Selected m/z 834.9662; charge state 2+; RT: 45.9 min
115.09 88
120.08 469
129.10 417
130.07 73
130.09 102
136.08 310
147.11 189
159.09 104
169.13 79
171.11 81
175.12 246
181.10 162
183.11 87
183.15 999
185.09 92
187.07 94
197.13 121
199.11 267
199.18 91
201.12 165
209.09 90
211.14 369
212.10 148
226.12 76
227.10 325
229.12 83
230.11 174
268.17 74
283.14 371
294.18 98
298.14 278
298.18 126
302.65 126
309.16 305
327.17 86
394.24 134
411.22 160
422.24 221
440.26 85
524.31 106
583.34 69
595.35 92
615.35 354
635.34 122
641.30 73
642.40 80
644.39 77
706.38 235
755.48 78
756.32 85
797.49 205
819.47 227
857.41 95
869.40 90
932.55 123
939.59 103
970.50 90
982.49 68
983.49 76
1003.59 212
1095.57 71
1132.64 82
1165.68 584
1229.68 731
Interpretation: GATPIPEALLAM[Oxidation]DLLK
ID confidence: 99%
Modifications: oxidation on M12
Chemical formula: C75H129N17O23S
Theoretical neutral mass: 1667.9168 Da
Cleavages seen: 9 of 15
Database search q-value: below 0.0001
Protein: Cat eye syndrome critical region protein 5 (EmuJ_000771600, A0A068YD55)
Position in protein: 62-77
Observed mass: 1667.918 Da
Residues the ladder does not order: G1-T3, P6-E7, M12-L15
Peak assignments: y_11 (1229.68), y_11-64 (1165.68), y_1-18 (129.10), y_11^2 (615.35), b_4-18 (309.16), int. PEA (298.14), y_6 (706.38), y_7 (819.47), b_5-18 (422.24), y_9 (1003.59), y_1 (147.11), b_3 (230.11), int. IPEA (411.22), b_3-18 (212.10), y_8 (932.55), y_5 (635.34), int. PEALL (524.31), y_9-64 (939.59), y_1-17 (130.09), int. PEALLA (595.35), b_4 (327.17), b_5 (440.26), y_11-64^2 (583.34)

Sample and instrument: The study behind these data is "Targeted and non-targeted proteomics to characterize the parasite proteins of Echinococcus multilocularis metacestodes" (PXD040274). Material from Echinococcus multilocularis was analysed. The study characterises the proteome of in vitro grown Echinococcus multilocularis metacestodes, comparing vesicle tissue, vesicle fluid and conditioned culture medium, plus vesicle fluid from infected mice, and uses targeted proteomics to follow uptake of HA-tagged antigen B subunits. Sample conditions: material: metacestode vesicle tissue; method: nanoLC C18, Q Exactive, data-dependent label-free. The proteins had been digested by trypsin. The experiment used HCD for fragmentation.